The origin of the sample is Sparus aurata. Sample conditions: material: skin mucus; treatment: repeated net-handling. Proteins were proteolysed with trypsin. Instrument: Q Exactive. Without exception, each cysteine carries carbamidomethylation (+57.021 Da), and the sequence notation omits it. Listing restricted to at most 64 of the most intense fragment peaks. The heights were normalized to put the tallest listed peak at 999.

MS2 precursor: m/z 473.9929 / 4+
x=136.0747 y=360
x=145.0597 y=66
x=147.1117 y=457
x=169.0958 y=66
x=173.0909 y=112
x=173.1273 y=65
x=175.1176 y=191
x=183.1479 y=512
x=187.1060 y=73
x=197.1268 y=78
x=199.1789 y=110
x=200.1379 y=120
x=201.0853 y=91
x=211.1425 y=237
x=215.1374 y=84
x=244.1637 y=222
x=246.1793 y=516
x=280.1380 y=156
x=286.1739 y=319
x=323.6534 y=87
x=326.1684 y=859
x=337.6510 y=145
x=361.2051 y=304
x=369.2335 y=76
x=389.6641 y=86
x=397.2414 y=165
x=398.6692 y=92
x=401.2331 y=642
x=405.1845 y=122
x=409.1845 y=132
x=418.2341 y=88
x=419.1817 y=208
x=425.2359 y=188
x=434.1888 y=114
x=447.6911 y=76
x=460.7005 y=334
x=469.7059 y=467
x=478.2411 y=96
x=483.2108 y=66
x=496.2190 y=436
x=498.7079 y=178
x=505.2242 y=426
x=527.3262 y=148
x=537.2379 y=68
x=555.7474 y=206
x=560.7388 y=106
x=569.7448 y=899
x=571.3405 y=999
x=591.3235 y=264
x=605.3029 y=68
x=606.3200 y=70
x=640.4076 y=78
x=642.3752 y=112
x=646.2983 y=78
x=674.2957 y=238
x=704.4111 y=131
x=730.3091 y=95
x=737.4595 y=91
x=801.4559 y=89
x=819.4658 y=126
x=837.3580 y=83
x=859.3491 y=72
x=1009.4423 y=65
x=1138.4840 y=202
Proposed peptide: AAHEAGHYTAEIAPIDVK
Confidence: 99%
Chemical formula: C84H129N23O27 | Calculated mass: 1891.9428 Da | Precursor mass error: -0.2 ppm | Intensity explained: 68% | Species: Sparus aurata
Annotated peaks:
- immonium Y, 136.07
- y1+, 147.11
- internal AP, 169.10
- internal TA, 173.09
- internal PI-CO, 183.15
- internal EA, 201.09
- internal PI, 211.14
- y2+, 246.18
- b3+, 280.14
- y5++, 286.17
- internal PID, 326.17
- b7++, 337.65
- y3+, 361.21
- b4+, 409.18
- b8++, 419.18
- internal PIDV, 425.24
- b9-H2O++, 460.70
- b9++, 469.71
- b10-H2O++, 496.22
- b10++, 505.22
- b6+, 537.24
- b11-H2O++, 560.74
- b11++, 569.74
- y5+, 571.34
- y6+, 642.38
- a7+, 646.30
- b7+, 674.30
- b8+, 837.36
- b10+, 1009.44
- b11+, 1138.48